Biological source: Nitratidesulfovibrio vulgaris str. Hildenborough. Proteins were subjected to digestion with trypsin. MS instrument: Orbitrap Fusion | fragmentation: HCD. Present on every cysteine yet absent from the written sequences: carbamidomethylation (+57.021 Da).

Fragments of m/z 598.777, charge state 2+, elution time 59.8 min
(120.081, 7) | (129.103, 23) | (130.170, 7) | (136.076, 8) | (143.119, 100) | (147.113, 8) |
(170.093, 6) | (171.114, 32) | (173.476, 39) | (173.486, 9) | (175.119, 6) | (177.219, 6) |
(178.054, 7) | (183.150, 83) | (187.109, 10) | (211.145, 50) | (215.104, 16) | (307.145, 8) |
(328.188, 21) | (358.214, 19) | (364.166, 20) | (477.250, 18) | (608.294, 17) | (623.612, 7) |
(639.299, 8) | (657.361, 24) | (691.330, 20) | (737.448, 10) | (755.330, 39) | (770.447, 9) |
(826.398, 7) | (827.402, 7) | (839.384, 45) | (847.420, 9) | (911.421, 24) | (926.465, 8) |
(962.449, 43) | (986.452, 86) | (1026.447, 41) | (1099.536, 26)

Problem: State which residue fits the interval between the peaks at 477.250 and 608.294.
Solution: The gap is 131.044, which matches methionine (M), residue mass 131.040.

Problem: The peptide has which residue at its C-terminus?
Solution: K, that is, lysine.

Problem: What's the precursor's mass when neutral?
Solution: The value is 1195.539 Da, the product of (m/z − 1.00728) and 2.

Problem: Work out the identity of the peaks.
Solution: 147.113: y1 +K, 307.145: y2 +C, 364.166: y3 +G, 477.250: y4 +L, 608.294: y5 +M, 755.330: y6 +M(+15.99), 911.421: y8 +GV, 1026.447: y9 +D, 171.114: b2 +GI, 129.103: y1-H2O, 691.330: y6-CH4SO, 847.420: y8-CH4SO, 962.449: y9-CH4SO, 986.452: b10-CH4SO, 143.119: a2

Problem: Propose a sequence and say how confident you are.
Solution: GIDGVM(+15.99)MLGCK, probability 95%

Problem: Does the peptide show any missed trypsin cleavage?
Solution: Missed sites: 0.

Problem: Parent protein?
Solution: Heterodisulfide reductase, iron-sulfur-binding subunit, putative (DVU_0849, Q72DT0), residues 676 to 686.

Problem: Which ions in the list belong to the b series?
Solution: b2.

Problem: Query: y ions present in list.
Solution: y1, y2, y3, y4, y5, y6, y8 and y9.